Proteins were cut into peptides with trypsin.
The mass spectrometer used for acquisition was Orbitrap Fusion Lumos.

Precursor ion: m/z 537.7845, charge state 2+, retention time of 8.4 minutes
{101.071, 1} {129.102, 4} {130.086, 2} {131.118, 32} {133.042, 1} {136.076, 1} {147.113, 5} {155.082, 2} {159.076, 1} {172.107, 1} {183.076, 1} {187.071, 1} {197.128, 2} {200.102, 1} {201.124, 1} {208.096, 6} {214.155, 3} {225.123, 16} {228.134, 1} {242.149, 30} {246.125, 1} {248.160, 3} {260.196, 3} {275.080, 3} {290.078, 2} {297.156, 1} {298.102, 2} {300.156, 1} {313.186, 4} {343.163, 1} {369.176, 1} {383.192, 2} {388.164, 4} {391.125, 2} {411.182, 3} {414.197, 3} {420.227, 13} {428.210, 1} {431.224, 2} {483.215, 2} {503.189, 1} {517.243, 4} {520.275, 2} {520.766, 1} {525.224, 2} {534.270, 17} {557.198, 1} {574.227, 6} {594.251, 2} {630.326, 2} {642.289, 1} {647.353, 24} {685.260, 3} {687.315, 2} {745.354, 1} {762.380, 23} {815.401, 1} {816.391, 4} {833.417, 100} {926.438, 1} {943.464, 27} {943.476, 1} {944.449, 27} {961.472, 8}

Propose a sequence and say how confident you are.
LQADLNC[Carbamidomethyl]LK
Match confidence: 0.99

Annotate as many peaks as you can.
147.113 (y1); 260.196 (y2); 420.227 (y3); 534.270 (y4); 647.353 (y5); 762.380 (y6); 833.417 (y7); 961.472 (y8); 242.149 (b2); 313.186 (b3); 428.210 (b4); 129.102 (y1-18); 130.086 (y1-17); 517.243 (y4-17); 630.326 (y5-17); 745.354 (y6-17); 815.401 (y7-18); 816.391 (y7-17); 943.464 (y8-18); 944.449 (y8-17); 225.123 (b2-17); 411.182 (b4-17); 214.155 (a2); 159.076 (int(AD-28)); 172.107 (int(QA-28)); 187.071 (int(AD)); 200.102 (int(QA)); 228.134 (int(LN)); 275.080 (int(NC[Carbamidomethyl])); 300.156 (int(ADL)); 343.163 (int(DLN)); 388.164 (int(LNC[Carbamidomethyl])); 414.197 (int(ADLN)); 503.189 (int(DLNC[Carbamidomethyl])); 101.071 (Q immonium); 133.042 (C(cam) immonium)

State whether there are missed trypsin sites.
No, none.

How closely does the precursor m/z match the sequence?
The theoretical value, m/z 537.7842, yields a relative error of +0.5 ppm.

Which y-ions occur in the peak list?
y1, y2, y3, y4, y5, y6, y7 and y8.